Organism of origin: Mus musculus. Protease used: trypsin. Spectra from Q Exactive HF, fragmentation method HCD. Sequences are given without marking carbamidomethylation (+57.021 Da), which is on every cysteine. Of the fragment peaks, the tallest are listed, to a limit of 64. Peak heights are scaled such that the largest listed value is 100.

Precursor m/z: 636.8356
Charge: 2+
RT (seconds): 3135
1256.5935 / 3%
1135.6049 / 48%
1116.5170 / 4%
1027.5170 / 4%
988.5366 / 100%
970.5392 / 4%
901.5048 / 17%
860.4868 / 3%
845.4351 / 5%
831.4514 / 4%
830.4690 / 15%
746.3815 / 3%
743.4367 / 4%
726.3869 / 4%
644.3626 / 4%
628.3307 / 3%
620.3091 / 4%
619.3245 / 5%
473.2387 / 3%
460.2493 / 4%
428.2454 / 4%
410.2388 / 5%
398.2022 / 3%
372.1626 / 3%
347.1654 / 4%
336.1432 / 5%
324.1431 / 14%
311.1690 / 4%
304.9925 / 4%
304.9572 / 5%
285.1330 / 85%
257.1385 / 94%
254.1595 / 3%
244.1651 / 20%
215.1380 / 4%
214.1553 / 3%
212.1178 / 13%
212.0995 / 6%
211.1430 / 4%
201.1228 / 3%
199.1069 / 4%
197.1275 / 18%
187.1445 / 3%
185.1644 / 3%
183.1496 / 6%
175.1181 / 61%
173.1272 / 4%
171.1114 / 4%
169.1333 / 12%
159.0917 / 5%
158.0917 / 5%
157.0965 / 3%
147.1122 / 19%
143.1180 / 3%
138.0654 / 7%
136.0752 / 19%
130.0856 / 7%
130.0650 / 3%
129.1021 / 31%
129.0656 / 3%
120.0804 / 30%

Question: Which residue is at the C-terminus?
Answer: That is arginine (R).

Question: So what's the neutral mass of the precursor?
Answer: 1271.657 Da [(m/z − 1.00728) × 2].

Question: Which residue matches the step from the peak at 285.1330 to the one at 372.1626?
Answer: The gap equals 87.0296 and corresponds to serine (S), which has a residue mass of 87.0320.

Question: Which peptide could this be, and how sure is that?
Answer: HFSASVLALGDR [99%]

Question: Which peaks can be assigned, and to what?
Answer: y1 175.1181, y3 347.1654, y4 460.2493, y6 644.3626, y7 743.4367, y8 830.4690, y9 901.5048, y10 988.5366, y11 1135.6049, b2 285.1330, b3 372.1626, y1-NH3 158.0917, a2 257.1385, LG-CO internal 143.1180, LG internal 171.1114, immonium F 120.0804

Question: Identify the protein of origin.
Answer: MSL complex subunit 3B (Msl3b, G3X992), residues 92 to 103.

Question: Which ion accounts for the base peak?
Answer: m/z 988.5366 = y10; the last 10 residues (SASVLALGDR), charge 1+.